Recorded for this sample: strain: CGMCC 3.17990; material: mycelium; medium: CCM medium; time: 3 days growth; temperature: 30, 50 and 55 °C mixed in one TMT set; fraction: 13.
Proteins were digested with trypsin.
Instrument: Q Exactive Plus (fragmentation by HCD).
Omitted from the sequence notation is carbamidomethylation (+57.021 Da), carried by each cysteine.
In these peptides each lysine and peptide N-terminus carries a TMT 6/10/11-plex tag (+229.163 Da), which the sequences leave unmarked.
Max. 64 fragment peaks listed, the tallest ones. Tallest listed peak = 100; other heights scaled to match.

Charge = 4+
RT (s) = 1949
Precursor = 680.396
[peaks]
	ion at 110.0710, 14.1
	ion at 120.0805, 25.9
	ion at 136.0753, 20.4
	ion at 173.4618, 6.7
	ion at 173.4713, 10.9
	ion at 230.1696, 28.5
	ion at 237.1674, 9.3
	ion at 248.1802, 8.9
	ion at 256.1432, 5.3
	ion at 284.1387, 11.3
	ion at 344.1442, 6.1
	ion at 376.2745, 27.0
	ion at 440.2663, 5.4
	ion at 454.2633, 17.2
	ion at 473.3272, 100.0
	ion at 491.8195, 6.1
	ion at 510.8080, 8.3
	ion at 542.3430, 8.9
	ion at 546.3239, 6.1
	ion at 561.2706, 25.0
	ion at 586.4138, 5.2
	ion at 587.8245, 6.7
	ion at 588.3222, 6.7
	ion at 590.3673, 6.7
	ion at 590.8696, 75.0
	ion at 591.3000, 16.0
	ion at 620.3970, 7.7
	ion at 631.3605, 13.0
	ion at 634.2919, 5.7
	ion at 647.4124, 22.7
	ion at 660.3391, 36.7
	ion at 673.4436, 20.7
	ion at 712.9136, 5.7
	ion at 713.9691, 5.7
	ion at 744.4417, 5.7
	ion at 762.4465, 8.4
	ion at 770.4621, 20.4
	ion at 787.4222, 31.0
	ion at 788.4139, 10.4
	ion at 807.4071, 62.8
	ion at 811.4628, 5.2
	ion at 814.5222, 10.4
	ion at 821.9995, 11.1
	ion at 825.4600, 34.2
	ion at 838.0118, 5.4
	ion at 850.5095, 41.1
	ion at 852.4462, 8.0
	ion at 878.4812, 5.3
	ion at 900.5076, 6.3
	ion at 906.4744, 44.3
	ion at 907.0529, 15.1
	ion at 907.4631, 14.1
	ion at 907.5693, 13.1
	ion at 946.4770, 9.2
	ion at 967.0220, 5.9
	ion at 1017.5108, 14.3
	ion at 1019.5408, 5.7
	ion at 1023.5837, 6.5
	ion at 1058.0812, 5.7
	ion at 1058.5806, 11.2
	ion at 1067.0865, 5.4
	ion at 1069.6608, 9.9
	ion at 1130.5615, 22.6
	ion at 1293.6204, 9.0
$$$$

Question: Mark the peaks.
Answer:
120.0805	imm. F
230.1696	tag ion
237.1674	y(2)^2
256.1432	internal PW-CO
284.1387	internal PW
376.2745	y(1)
473.3272	y(2)
561.2706	b(3)
586.4138	y(3)
631.3605	internal GSEK
660.3391	b(4)
673.4436	y(4)
807.4071	b(5)
821.9995	y(10)^2
825.4600	b(11)^2
850.5095	y(11)^2
878.4812	a(6)
906.4744	b(6)
907.0529	y(12)^2
967.0220	b(13)^2
1058.0812	b(15)-H2O^2
1058.5806	b(15)-H2O^2+i
1067.0865	b(15)^2
1069.6608	y(7)

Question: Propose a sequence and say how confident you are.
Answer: ESN[+0.9840]VFVIGSEKPWISLPK, probable, 95%

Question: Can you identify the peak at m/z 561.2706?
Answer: The ion b(3) gives the peak at m/z 561.2706; it corresponds to the first 3 residues (ESN), charge 1+.

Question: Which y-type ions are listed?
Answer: y1, y2, y3, y4, y7, y10, y11 and y12.

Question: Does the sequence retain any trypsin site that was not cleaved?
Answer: No.

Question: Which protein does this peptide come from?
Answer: 40S ribosomal protein S4 (CTHT_0012920, G0S1A6, Chaetomium thermophilum), residues 222 to 239.